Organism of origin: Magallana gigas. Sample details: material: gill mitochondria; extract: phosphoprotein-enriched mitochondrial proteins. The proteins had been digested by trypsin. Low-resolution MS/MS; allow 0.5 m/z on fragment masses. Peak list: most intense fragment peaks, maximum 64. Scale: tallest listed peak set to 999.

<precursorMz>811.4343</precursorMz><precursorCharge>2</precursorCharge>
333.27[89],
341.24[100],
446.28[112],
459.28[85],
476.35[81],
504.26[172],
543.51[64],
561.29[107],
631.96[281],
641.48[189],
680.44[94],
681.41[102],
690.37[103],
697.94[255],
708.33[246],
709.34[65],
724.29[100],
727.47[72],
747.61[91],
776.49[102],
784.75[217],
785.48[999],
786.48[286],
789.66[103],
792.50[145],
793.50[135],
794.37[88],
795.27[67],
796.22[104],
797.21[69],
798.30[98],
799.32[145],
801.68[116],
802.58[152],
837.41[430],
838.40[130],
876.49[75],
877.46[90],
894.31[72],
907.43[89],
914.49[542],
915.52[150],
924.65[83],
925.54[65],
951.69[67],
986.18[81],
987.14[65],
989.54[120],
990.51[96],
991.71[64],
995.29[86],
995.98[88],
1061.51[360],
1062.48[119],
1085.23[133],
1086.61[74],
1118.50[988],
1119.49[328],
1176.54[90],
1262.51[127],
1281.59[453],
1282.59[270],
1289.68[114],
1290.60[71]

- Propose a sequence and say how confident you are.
  GAVIYGFEPEIIASR, probability 0.99

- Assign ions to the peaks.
  y3+ 333.27
b4+ 341.24
y4+ 446.28
a5+ 476.35
b5+ 504.26
b6+ 561.29
y11++ 641.48
b7-H2O+ 690.37
y12++ 697.94
b7+ 708.33
b7+ M+1 709.34
y13++ 747.61
y7+ 785.48
y7+ M+1 786.48
parent-H2O++ 802.58
b8+ 837.41
b8+ M+1 838.40
y8+ 914.49
y8+ M+1 915.52
y9+ 1061.51
y9+ M+1 1062.48
y10+ 1118.50
y10+ M+1 1119.49
b11+ 1176.54
y11+ 1281.59
y11+ M+1 1282.59
b12+ 1289.68
b12+ M+1 1290.60

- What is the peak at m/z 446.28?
  Ion y4+ is the peak at m/z 446.28: the last 4 residues (IASR), charge 1+.

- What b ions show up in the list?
  b4, b5, b6, b7, b8, b11 and b12.

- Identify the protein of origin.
  Heat shock 70 kDa protein 12A (A0A8W8KSN1), residues 537 to 551 (shared; other genes: 3).